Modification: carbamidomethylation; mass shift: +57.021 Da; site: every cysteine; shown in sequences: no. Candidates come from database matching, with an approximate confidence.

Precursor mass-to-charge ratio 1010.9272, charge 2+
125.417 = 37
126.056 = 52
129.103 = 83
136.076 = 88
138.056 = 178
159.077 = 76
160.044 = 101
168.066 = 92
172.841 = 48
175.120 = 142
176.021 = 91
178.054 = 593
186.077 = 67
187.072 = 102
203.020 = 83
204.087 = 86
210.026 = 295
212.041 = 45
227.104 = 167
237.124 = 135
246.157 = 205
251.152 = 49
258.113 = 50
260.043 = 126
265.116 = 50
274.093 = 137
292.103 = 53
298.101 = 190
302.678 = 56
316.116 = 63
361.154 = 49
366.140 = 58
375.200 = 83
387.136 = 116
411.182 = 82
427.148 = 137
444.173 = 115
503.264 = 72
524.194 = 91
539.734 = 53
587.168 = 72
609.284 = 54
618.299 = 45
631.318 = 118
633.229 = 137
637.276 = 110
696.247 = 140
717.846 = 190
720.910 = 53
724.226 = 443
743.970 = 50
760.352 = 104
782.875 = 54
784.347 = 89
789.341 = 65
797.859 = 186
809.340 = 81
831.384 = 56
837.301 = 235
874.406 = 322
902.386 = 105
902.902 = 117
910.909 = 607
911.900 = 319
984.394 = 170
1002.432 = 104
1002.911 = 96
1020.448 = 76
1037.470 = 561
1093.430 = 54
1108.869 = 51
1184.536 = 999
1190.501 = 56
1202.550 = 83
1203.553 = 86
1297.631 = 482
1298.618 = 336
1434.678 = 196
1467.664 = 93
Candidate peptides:
1. [+27.9949]-GDPECHLFYNEQQEAR (highly likely, 90%)
Precursor mass error: +0.9 ppm; Cleavages seen: 14 of 15; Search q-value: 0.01; Protein: Insulin-like growth factor-binding protein 2 (IGFBP2, P18065); Protein's organism: Homo sapiens; Measured neutral mass: 2019.840 Da; Stretches of unproven order: G1-D2
Identified fragments: 136.076 (Imm-Y), 175.120 (y1), 227.104 (internal PE), 246.157 (y2), 251.152 (internal HL), 298.101 (b3), 375.200 (y3), 387.136 (internal PEC), 411.182 (internal CHL), 427.148 (b4), 503.264 (y4), 524.194 (internal PECH), 631.318 (y5), 637.276 (internal PECHL), 717.846 (y11(2+)), 760.352 (y6), 784.347 (internal PECHLF), 789.341 (y12-17(2+)), 797.859 (y12(2+)), 874.406 (y7), 902.386 (y14-17(2+)), 910.909 (y14(2+)), 984.394 (b8), 1020.448 (y8-17), 1037.470 (y8), 1184.536 (y9), 1297.631 (y10), 1434.678 (y11)

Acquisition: The origin of the sample is Homo sapiens. The sample: material: conditioned medium; extract: GFP-trap immunoprecipitation after DTBP cross-linking. Enzyme used for proteolysis: trypsin. Tandem mass spectra were obtained on Q Exactive HF by means of HCD fragmentation.